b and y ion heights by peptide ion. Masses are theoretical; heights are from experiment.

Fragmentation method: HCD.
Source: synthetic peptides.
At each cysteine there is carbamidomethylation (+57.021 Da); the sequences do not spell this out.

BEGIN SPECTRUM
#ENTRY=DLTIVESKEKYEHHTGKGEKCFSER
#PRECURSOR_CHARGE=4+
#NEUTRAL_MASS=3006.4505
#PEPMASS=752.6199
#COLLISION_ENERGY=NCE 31
Ion m/z, INTENSITY, label
855.743, 10000, y21+++
927.120, 6001, y23+++
893.438, 5400, y22+++
822.720, 5298, y20+++
330.166, 3301, b3
779.706, 3201, y19+++
229.118, 2600, b2
649.812, 1500, y11++
175.119, 1400, y1
786.870, 1400, y13++
718.341, 1300, y12++
750.696, 1300, y18+++
443.250, 800, b4
524.916, 800, y13+++
698.293, 800, y5
932.923, 800, y15++
622.285, 700, y15+++
826.388, 700, y6
1061.492, 700, y17++
538.262, 600, y4
1012.452, 600, y8
1283.111, 600, y21++
END SPECTRUM

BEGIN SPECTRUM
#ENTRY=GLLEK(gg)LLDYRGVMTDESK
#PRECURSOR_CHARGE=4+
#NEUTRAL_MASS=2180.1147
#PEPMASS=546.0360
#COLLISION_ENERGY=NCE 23
Ion m/z, INTENSITY, label
671.010, 10000, y16+++
650.796, 7402, y11++
707.338, 4600, y12++
768.461, 2100, b6
171.113, 1801, b2
593.282, 1801, y10++
633.316, 1500, y15+++
763.880, 1200, y13++
736.417, 900, b12++
441.276, 800, b7++
590.301, 700, y14+++
655.377, 700, b5
471.894, 600, y12+++
579.262, 600, y5
384.734, 500, b6++
284.197, 400, b3
413.239, 400, b4
234.145, 300, y2
328.192, 300, b5++
478.214, 300, y4
290.135, 200, y5++
710.303, 200, y6
801.937, 200, b13++
884.949, 200, y14++
147.113, 100, y1
355.655, 100, y6++
363.187, 100, y3
491.280, 100, b12+++
END SPECTRUM

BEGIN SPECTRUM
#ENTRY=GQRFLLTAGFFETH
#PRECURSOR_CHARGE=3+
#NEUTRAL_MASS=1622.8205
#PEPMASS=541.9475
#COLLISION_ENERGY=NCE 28
Ion m/z, INTENSITY, label
737.325, 10000, y6
533.235, 6802, y4
715.425, 4399, b6
808.362, 3899, y7
257.124, 3501, y2
602.341, 3501, b5
156.077, 3401, y1
680.304, 2900, y5
909.410, 2600, y8
386.167, 2200, y3
816.473, 2200, b7
340.656, 1899, y5++
408.740, 1600, b7++
944.531, 1400, b9
444.259, 1000, b8++
887.510, 900, b8
404.685, 700, y7++
358.216, 600, b6++
455.209, 600, y8++
301.674, 500, b5++
472.769, 500, b9++
489.257, 500, b4
267.121, 400, y4++
342.188, 400, b3
129.066, 300, y2++
369.166, 300, y6++
546.303, 200, b10++
719.878, 200, y12++
1022.494, 200, y9
1091.600, 200, b10
186.087, 100, b2
END SPECTRUM

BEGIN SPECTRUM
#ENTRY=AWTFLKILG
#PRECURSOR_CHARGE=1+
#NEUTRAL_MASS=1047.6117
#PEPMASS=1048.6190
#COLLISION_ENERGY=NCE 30
Ion m/z, INTENSITY, label
860.503, 10000, b7
359.171, 4700, b3
619.324, 4299, b5
506.240, 2900, b4
430.302, 2700, y4
973.587, 2500, b8
258.124, 2400, b2
747.419, 1400, b6
543.386, 1000, y5
END SPECTRUM

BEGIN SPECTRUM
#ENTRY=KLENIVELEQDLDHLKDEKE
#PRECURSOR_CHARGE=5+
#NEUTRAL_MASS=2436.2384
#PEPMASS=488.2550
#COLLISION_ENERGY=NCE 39
Ion m/z, INTENSITY, label
598.356, 10000, b5
485.272, 5968, b4
276.155, 4036, y2
648.320, 2808, y5
148.060, 2633, y1
405.198, 2457, y3
449.735, 2106, y7++
761.404, 2106, y6
242.186, 1930, b2
621.304, 1930, y10++
507.249, 1754, y8++
520.225, 1754, y4
371.229, 1404, b3
898.463, 1229, y7
563.791, 877, y9++
1013.490, 877, y8
381.206, 702, y6++
697.424, 702, b6
749.855, 702, y12++
826.467, 526, b7
685.333, 351, y11++
806.397, 351, y13++
1126.574, 351, y9
1241.601, 351, y10
END SPECTRUM

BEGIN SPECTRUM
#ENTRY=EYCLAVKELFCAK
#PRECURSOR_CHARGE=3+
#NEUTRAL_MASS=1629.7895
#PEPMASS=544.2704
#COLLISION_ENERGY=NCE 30
Ion m/z, INTENSITY, label
669.849, 10000, y11++
533.292, 9399, y9++
589.834, 8701, y10++
448.239, 6401, y7++
767.376, 5200, y6
525.249, 5000, y4
895.471, 3201, y7
638.333, 3000, y5
497.773, 2800, y8++
378.181, 1899, y3
147.113, 1200, y1
751.381, 1100, y12++
994.539, 1000, y8
218.150, 900, y2
1065.576, 900, y9
263.128, 300, y4++
293.113, 200, b2
453.144, 200, b3
319.670, 100, y5++
END SPECTRUM

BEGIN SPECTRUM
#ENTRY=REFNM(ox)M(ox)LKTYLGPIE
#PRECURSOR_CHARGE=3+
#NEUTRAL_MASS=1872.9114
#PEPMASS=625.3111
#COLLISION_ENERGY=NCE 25
Ion m/z, INTENSITY, label
758.868, 10000, b12++
148.060, 2600, y1
863.936, 2500, b14++
730.357, 800, b11++
954.417, 800, b7
358.197, 700, y3
673.815, 700, b10++
415.219, 500, y4
347.652, 200, b5++
433.219, 200, b3
547.262, 200, b4
694.298, 200, b5
721.357, 200, y12++
807.394, 200, b13++
841.333, 200, b6
421.170, 100, b6++
592.284, 100, b9++
END SPECTRUM

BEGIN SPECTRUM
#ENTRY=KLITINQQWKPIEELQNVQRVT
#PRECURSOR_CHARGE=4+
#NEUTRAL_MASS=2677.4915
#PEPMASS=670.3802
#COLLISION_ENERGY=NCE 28
Ion m/z, INTENSITY, label
861.483, 10000, b14++
716.405, 8086, y6
503.294, 7446, y4
602.362, 4893, y5
120.066, 3831, y1
844.464, 3191, y7
918.025, 2979, b15++
796.962, 2340, b13++
375.235, 2128, y3
355.270, 1702, b3
1039.076, 1702, b17++
358.706, 1064, y6++
569.402, 1064, b5
1125.641, 1064, b9
422.735, 851, y7++
574.658, 851, b14+++
732.440, 851, b12++
939.562, 851, b8
982.054, 851, b16++
242.186, 638, b2
301.685, 638, y5++
456.318, 638, b4
470.285, 638, b8++
612.352, 638, b15+++
END SPECTRUM

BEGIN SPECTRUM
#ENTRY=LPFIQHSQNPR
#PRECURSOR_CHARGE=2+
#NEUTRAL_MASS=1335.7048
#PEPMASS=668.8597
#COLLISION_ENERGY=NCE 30
Ion m/z, INTENSITY, label
612.318, 10000, y10++
866.423, 5000, y7
738.364, 4900, y6
358.213, 3101, b3
601.305, 3000, y5
1126.575, 2500, y9
563.791, 2400, y9++
979.507, 2400, y8
211.144, 1600, b2
490.257, 1400, y8++
272.172, 1100, y2
471.297, 800, b4
514.273, 700, y4
599.355, 700, b5
386.215, 500, y3
736.414, 500, b6
369.686, 400, y6++
1065.548, 400, b9
175.119, 300, y1
433.715, 300, y7++
1223.628, 300, y10
823.446, 200, b7
951.505, 200, b8
END SPECTRUM

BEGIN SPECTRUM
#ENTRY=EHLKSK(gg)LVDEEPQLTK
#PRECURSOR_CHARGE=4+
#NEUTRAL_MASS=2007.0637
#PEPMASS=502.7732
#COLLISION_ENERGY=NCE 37
Ion m/z, INTENSITY, label
586.356, 10000, y5
267.109, 5098, b2
293.682, 5098, y5++
147.113, 4299, y1
361.245, 3101, y3
248.160, 2900, y2
380.193, 2200, b3
489.303, 1600, y4
475.775, 700, b7++
647.344, 700, b10++
508.288, 600, b4
582.822, 600, b9++
950.542, 600, b7
525.309, 500, b8++
595.320, 500, b5
837.458, 500, b6
END SPECTRUM

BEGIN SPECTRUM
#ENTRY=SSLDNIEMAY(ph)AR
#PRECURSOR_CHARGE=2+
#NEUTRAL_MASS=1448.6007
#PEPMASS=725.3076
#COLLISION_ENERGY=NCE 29
Ion m/z, INTENSITY, label
820.306, 10000, y6
691.263, 6099, y5
1162.460, 3501, y9
933.390, 3401, y7
560.223, 3301, y4
1047.433, 2800, y8
489.186, 2500, y3
175.119, 1899, y1
630.309, 1700, b6
403.182, 1400, b4
175.071, 1300, b2
246.156, 900, y2
517.225, 500, b5
288.155, 400, b3
END SPECTRUM

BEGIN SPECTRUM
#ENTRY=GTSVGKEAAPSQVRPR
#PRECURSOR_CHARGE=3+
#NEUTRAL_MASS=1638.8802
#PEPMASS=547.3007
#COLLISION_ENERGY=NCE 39
Ion m/z, INTENSITY, label
648.363, 10000, y12++
555.804, 7402, y10++
491.283, 5200, y9++
420.246, 3401, y7++
619.852, 2100, y11++
839.485, 2100, y7
455.764, 1801, y8++
697.897, 1600, y13++
741.413, 1600, y14++
272.172, 1200, y2
159.076, 900, b2
742.432, 800, y6
175.119, 600, y1
246.108, 500, b3
910.522, 500, y8
981.559, 500, y9
1110.601, 300, y10
428.273, 200, y3
527.341, 200, y4
655.400, 200, y5
328.204, 100, y5++
345.177, 100, b4
659.336, 100, b7
730.373, 100, b8
733.392, 100, b15++
801.410, 100, b9
END SPECTRUM

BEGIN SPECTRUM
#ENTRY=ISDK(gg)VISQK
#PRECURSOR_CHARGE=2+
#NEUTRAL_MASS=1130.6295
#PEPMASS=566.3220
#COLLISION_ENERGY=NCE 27
Ion m/z, INTENSITY, label
1018.553, 10000, y8
509.780, 9102, y8++
362.203, 8599, y3
931.521, 6699, y7
475.287, 4500, y4
770.441, 4099, b6
574.356, 3899, y5
657.357, 3301, b5
201.123, 3000, b2
466.264, 3000, y7++
147.113, 2700, y1
558.288, 2200, b4
816.494, 1899, y6
985.531, 1600, b8
275.171, 1100, y2
408.751, 900, y6++
857.473, 800, b7
316.150, 500, b3
END SPECTRUM

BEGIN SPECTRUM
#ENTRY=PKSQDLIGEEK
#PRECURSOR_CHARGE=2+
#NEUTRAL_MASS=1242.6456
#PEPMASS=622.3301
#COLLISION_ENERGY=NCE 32
Ion m/z, INTENSITY, label
1018.505, 10000, y9
226.155, 4800, b2
573.804, 4099, y10++
462.219, 3601, y4
276.155, 2200, y2
147.113, 1600, y1
575.304, 1500, y5
803.415, 1500, y7
688.388, 1400, y6
782.441, 1300, b7
968.505, 1200, b9
1146.600, 1100, y10
556.273, 1000, b5
931.473, 800, y8
1097.547, 800, b10
669.357, 700, b6
313.187, 600, b3
441.246, 400, b4
END SPECTRUM